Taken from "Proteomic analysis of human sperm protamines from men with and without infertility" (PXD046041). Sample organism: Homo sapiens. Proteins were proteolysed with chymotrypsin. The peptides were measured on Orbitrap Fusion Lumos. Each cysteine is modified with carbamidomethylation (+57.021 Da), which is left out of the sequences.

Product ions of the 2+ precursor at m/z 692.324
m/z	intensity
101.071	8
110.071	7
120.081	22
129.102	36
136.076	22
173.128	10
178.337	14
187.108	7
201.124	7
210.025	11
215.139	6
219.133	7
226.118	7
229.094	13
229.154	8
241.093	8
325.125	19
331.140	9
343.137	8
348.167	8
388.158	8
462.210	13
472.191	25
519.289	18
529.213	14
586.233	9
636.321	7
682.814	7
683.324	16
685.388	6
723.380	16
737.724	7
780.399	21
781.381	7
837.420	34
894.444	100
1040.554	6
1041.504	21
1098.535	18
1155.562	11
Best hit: GGGGGGFGGGGFGSRSL (confident, 99%)
Protein: Keratin, type II cytoskeletal 2 epidermal (KRT2, P35908)
Residues: 47-63
Species: Homo sapiens
Measured neutral mass: 1382.633 Da
Order taken from the database: G11-F12, G13-R15, S16-L17
Peaks accounted for:
m/z 894.444: y10
m/z 837.420: y9
m/z 472.191: b7-H2O
m/z 120.081: immonium F
m/z 1041.504: y11
m/z 780.399: y8
m/z 325.125: b6-H2O
m/z 1098.535: y12
m/z 519.289: y5
m/z 683.324: precursor-H2O++
m/z 723.380: y7
m/z 529.213: b8-H2O
m/z 229.094: b4
m/z 1155.562: y13
m/z 586.233: b9-H2O
m/z 343.137: b6
m/z 219.133: y2
m/z 201.124: y2-H2O